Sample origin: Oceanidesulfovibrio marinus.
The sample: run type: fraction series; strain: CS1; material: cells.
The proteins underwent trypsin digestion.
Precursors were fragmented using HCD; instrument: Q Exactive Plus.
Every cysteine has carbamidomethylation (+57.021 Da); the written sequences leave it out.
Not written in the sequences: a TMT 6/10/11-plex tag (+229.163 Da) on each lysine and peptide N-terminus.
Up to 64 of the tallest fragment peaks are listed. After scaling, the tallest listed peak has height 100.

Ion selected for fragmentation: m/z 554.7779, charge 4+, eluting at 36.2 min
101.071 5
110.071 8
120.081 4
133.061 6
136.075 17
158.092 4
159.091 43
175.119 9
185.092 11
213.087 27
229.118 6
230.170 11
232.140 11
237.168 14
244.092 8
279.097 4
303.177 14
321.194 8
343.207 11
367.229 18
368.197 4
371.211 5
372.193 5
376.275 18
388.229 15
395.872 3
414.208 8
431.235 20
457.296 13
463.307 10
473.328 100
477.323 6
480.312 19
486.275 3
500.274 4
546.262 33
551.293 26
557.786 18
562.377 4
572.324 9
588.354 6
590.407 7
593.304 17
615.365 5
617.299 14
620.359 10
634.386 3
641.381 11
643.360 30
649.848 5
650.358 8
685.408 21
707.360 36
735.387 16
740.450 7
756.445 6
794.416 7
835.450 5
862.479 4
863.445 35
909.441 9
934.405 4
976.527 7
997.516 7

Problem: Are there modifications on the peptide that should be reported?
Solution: No.

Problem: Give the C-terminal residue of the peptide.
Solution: R, that is, arginine.

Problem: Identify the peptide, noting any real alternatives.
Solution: HLPGPMHDALDWADQAGR [confident, 99%]

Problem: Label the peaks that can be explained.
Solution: 159.091 immonium W, 707.360 b11++, 546.262 y5, 431.235 y4, 480.312 b2, 557.786 b8++, 367.229 b1, 593.304 b9++, 303.177 y3, 617.299 y6, 232.140 y2, 230.170 whole tag, 175.119 y1, 414.208 y4-NH3, 110.071 immonium H, 649.848 b10++, 372.193 b8+++, 101.071 immonium Q, 500.274 b7++, 862.479 b6, 158.092 y1-NH3, 634.386 b4, 395.872 b9+++
Further peaks fit a co-eluting peptide: NLYDQIPDPK (3+), giving 376.275 y1, 457.296 b2, 473.328 y2, 588.354 y3, 620.359 b3, 685.408 y4, 735.387 b4, 863.445 b5, 976.527 b6